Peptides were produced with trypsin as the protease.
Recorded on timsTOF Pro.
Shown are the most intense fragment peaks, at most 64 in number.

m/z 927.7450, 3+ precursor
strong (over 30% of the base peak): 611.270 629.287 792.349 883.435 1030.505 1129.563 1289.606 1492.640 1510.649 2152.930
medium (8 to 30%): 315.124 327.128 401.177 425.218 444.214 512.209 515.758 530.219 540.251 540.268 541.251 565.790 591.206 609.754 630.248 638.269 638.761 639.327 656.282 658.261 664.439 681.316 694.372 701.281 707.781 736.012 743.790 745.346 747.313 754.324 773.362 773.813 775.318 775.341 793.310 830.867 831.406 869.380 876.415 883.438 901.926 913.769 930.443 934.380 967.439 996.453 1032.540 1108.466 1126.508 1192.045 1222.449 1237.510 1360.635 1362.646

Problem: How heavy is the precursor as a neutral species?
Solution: The m/z less the proton mass (1.00728), all multiplied by 3, is 2780.213 Da.

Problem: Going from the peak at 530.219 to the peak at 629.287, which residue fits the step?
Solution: gap=99.068; residue=valine (V); residue mass=99.068

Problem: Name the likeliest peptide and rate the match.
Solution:
* EGQSQVYGGNSEGQAC(cam)VFPFVFMDK	confident, 99%

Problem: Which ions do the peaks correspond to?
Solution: b3 at 315.124 | internal GQSQ at 401.177 | b5-H2O at 512.209 | y8++ at 515.758 | b5 at 530.219 | y4 at 540.251 | b6-H2O at 611.270 | b6 at 629.287 | y5 at 639.327 | y13++ at 773.362 | b7-NH3 at 775.318 | b7 at 792.349 | y7 at 883.438 | y8 at 1030.505 | y20++ at 1126.508 | y9 at 1129.563 | y10 at 1289.606 | y11 at 1360.635 | b15 at 1492.640 | y19 at 2152.930